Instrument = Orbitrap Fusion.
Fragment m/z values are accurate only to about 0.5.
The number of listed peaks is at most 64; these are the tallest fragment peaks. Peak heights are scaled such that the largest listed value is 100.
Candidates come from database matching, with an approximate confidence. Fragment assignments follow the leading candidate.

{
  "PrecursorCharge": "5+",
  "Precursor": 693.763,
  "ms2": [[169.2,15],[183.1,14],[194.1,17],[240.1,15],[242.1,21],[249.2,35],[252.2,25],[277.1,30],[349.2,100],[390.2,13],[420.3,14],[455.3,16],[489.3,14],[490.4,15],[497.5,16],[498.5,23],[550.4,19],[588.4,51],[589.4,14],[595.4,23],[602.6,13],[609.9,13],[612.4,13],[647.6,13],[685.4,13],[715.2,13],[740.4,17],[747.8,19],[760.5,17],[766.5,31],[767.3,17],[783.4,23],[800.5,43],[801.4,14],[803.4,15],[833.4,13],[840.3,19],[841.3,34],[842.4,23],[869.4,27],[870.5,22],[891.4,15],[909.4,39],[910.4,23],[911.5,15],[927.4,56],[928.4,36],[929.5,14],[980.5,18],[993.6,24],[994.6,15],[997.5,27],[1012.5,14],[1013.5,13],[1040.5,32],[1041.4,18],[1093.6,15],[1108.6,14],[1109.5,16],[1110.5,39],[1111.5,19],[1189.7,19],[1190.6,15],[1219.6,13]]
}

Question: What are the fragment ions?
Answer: y2 = 252.2; y3 = 349.2; y4 = 420.3; y6 = 588.4; y8 = 800.5; y10 = 993.6; y10++ = 497.5; y12 = 1189.7; y12++ = 595.4; y22+++ = 766.5; b8 = 840.3; b9 = 927.4; b10 = 1040.5; y7-H2O = 685.4; b3-H2O = 240.1; b9-H2O = 909.4; a10 = 1012.5; b7 or y8-NH3 = 783.4; y6 13C = 589.4; y8 13C = 801.4; b9 13C = 928.4; y10 13C = 994.6; b10 13C = 1041.4; y12 13C = 1190.6

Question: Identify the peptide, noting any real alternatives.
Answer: GSIDR(+10)EDGSLQGPIGNQHIYQPVGK(+8)PDPAAPPK(+8) (99%)